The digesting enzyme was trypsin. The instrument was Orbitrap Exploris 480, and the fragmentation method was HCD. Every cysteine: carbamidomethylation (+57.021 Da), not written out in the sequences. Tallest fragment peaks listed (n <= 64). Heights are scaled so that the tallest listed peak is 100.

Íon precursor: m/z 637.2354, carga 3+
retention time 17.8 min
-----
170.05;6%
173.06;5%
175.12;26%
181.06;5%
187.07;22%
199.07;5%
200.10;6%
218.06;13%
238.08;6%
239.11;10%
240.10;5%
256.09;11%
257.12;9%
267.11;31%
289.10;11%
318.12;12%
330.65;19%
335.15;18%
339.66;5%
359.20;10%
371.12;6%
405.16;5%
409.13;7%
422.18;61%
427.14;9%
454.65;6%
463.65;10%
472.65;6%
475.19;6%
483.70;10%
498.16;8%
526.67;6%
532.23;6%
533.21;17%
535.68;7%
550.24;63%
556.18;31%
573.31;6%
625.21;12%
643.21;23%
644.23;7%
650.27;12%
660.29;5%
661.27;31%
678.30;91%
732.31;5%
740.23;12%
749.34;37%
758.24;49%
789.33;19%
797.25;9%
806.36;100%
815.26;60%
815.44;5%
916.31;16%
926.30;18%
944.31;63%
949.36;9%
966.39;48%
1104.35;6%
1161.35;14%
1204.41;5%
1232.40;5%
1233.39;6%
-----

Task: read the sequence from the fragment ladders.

A neutral mass of 1908.684 Da follows from the precursor at m/z 637.2354 with charge 3+.

Reading from the C-terminal end, the y series starts at water plus a proton (19.018):
y1 175.12: +156.10 = R
y2 335.15: +160.03 = C(+57.02)
y3 422.18: +87.03 = S
y4 550.24: +128.06 = Q
y5 678.30: +128.06 = Q
y6 749.34: +71.04 = A
y7 806.36: +57.02 = G
y8 966.39: +160.03 = C(+57.02)
Beyond the last y ion, up to the whole peptide (MH+): 943.30 = a gap that this step does not resolve

Stepping through the b ions from the N-terminus, beginning from a proton (1.007):
b2 267.11: +266.10 = possibly E + H
b3 427.14: +160.03 = C(+57.02)
b4 556.18: +129.04 = E
b5 643.21: +87.03 = S
b6 758.24: +115.03 = D
b7 815.26: +57.02 = G
b8 944.31: +129.05 = E
b9 1104.35: +160.04 = C(+57.02)
b10 1161.35: +57.00 = G
b11 1232.40: +71.05 = A

These steps get as far as [266.10 Da]CESDGECGAQQSCR, leaving the gaps open.

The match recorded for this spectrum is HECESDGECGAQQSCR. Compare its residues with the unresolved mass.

266.10: HE, 266.102 by calculation
Total: 1908.679 Da calculated, 1908.684 Da from the precursor.

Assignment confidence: 99%
Annotated peaks:
806.36 → y7
678.30 → y5
550.24 → y4
944.31 → b8
422.18 → y3
815.26 → b7
758.24 → b6
966.39 → y8
749.34 → y6
556.18 → b4
267.11 → b2
661.27 → y5-NH3
175.12 → y1
643.21 → b5
187.07 → internal GE
330.65 → y5-H2O^2
789.33 → y7-NH3
335.15 → y2
926.30 → b8-H2O
533.21 → y4-NH3
916.31 → a8
1161.35 → b10
218.06 → internal CG
318.12 → y2-NH3
625.21 → b5-H2O
740.23 → b6-H2O
289.10 → internal CGA
239.11 → a2
483.70 → y8^2
463.65 → b8-H2O^2
427.14 → b3
797.25 → b7-H2O
949.36 → y8-NH3
257.12 → internal QQ
409.13 → b3-H2O
1104.35 → b9
532.23 → y4-H2O
200.10 → internal AQ
472.65 → b8^2
1232.40 → b11
732.31 → y6-NH3
339.66 → y5^2
173.06 → internal DG
405.16 → y3-NH3
660.29 → y5-H2O